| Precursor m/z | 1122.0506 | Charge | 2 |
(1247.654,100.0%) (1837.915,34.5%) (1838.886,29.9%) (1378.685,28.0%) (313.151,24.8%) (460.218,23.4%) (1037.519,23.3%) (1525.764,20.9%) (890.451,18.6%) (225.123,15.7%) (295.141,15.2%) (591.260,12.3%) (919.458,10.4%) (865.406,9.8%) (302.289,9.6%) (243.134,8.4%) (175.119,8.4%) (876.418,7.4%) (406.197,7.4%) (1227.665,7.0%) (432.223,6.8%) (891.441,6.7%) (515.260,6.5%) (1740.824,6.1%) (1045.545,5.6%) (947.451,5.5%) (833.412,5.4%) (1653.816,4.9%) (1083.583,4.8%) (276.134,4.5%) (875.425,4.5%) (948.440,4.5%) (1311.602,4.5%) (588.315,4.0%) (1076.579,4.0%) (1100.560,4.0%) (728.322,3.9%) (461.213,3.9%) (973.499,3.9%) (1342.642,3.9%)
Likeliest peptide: (ac)-SLYPSQFMPIFGGSTGGWLR
Estimated confidence: confident
Other possibilities: none
Modifications: acetylation on the N-terminus | Theoretical neutral mass: 2242.0881 Da | Mass error: -0.7 ppm | Cleavages seen: 12 of 19 | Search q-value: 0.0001 | Species: Ectocarpus siliculosus
Peak assignments: {"175.119": "y1", "588.315": "y5", "833.412": "y8", "890.451": "y9", "1037.519": "y10", "1247.654": "y12", "1378.685": "y13", "1525.764": "y14", "1653.816": "y15", "1740.824": "y16", "1837.915": "y17", "919.458": "y17^2", "243.134": "b2", "406.197": "b3", "865.406": "b7", "225.123": "b2-H2O", "276.134": "internal QF", "295.141": "internal PSQ-H2O", "313.151": "internal PSQ", "460.218": "internal PSQF", "591.260": "internal PSQFM"}

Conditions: The sample is from Ectocarpus siliculosus. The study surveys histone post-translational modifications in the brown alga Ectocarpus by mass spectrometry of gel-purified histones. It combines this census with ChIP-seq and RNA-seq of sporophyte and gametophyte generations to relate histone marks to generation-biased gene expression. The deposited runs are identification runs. Sample conditions: strain: Ec32; material: histones from isolated nuclei; extract: acid-extracted histones, SDS-PAGE gel band, protease digest. Proteins were cut into peptides with trypsin. Recorded with HCD fragmentation (instrument: Q Exactive HF-X).